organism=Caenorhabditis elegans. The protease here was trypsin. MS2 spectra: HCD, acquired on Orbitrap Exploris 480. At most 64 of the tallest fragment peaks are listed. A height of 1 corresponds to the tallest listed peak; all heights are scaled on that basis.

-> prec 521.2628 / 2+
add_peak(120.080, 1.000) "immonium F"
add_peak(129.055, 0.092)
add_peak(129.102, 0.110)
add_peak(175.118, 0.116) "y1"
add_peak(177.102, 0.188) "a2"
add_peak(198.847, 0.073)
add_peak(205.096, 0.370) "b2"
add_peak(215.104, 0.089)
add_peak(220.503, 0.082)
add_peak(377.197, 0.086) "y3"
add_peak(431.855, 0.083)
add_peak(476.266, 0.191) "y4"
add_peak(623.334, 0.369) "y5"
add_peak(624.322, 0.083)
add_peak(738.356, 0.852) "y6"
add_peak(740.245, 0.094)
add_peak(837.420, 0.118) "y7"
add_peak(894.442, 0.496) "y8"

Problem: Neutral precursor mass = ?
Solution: 1040.511 Da, from (m/z − 1.00728) × 2.

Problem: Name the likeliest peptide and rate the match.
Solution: FGVDFVMAR
Est. probability: 0.99
Could also be: nothing close